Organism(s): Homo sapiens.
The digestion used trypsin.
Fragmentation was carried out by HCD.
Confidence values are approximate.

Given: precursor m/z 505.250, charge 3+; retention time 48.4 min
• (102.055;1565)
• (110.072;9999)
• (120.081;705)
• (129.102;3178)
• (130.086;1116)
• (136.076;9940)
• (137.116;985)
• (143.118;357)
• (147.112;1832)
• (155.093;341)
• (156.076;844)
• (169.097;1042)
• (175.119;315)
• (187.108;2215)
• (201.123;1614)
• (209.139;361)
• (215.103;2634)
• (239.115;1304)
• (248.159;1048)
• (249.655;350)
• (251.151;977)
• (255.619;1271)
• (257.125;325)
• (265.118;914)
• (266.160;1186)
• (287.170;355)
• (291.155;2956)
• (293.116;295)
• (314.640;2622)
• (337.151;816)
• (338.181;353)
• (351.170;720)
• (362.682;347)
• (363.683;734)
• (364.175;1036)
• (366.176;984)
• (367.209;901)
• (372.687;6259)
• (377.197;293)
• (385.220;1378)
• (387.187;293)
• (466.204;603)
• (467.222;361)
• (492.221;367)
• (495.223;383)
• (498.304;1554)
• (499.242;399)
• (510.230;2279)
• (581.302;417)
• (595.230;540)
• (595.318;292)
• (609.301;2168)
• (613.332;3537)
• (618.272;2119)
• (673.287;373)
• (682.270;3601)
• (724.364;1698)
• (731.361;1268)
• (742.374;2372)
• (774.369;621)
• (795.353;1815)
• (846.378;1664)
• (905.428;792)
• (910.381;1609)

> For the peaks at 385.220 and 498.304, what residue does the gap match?
The spacing comes out at 113.084. That corresponds to leucine or isoleucine (L/I), residue mass 113.084.

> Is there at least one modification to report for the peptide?
Modified: yes (deamidation on N8).

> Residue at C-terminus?
K, lysine.

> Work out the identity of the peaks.
- 147.112: y1 +K
- 248.159: y2 +T
- 385.220: y3 +H
- 498.304: y4 +L
- 249.655: y4++
- 613.332: y5 +N(+0.98)
- 742.374: y6 +E
- 905.428: y7 +Y
- 266.160: b2 +HK
- 510.230: b4 +ED
- 255.619: b4++
- 609.301: b5 +V
- 129.102: y1-H2O
- 130.086: y1-NH3
- 595.318: y5-H2O
- 724.364: y6-H2O
- 362.682: y6-H2O++
- 377.197: b3-H2O
- 492.221: b4-H2O
- 367.209: a3
- 581.302: a5
- 499.242: prec-H2O+++
- 187.108: internal DV-CO
- 215.103: internal DV
- 239.115: internal HT
- 251.151: internal LH
- 366.176: internal N(+0.98)LH
- 467.222: internal N(+0.98)LHT
- 495.223: internal EN(+0.98)LH
- 102.055: Imm-E
- 110.072: Imm-H
- 136.076: Imm-Y

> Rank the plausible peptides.
- HKEDVYEN(+0.98)LHTK [high, 99%]

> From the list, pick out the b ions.
b2, b4 and b5.

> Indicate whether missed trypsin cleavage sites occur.
1, namely after K2.

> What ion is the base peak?
What appears at m/z 110.072 is Imm-H, namely the immonium ion of histidine.

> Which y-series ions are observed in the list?
y1, y2, y3, y4, y5, y6 and y7.